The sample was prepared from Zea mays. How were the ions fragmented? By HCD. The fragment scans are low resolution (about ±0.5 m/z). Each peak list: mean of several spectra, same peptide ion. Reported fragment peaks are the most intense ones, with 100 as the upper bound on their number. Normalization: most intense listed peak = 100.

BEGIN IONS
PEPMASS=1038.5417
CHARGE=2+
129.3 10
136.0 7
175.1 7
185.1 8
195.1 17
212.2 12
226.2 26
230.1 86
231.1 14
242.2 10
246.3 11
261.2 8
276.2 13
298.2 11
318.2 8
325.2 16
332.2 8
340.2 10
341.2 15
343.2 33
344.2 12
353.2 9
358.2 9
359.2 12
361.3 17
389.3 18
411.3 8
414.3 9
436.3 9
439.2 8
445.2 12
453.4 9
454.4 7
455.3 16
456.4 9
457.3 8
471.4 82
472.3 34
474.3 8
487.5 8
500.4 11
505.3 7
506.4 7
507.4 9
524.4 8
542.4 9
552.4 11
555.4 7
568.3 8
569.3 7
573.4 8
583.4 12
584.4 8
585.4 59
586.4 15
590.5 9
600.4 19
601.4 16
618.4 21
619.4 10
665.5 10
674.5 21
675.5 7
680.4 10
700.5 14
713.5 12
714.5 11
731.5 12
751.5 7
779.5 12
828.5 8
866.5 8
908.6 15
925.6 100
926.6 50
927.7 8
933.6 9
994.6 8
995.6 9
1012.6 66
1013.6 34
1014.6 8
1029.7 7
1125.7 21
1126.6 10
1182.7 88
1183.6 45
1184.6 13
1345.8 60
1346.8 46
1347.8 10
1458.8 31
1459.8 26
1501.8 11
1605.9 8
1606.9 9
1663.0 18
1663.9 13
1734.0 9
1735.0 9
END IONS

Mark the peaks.
246.3: y2
585.4: y5
700.5: y6
828.5: y7
925.6: y8
1012.6: y9
1125.7: y10
1182.7: y11
1345.8: y12
1458.8: y13
1663.0: y15
1734.0: y16
230.1: b2
343.2: b3
414.3: b4
618.4: b6
731.5: b7
568.3: y5-NH3
908.6: y8-NH3
994.6: y9-H2O
995.6: y9-NH3
212.2: b2-H2O
325.2: b3-H2O
600.4: b6-H2O
713.5: b7-H2O
933.6: b9-H2O
590.5: a6
866.5: a8
453.4: y4-H2O or b5-H2O
471.4: y4 or b5
1029.7: p-H2O++
136.0: immonium Y
586.4: y5 iso1
619.4: b6 iso1
926.6: y8 iso1
1013.6: y9 iso1
1126.6: y10 iso1
1183.6: y11 iso1
1346.8: y12 iso1
1459.8: y13 iso1
1663.9: y15 iso1
1735.0: y16 iso1

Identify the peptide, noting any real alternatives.
TQIAGFLYGLSPQDNPQVK, probability 0.99

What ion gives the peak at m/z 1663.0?
That peak, m/z 1663.0, is y15: the last 15 residues (GFLYGLSPQDNPQVK), charge 1+.

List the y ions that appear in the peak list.
y2, y5, y6, y7, y8, y9, y10, y11, y12, y13, y15 and y16.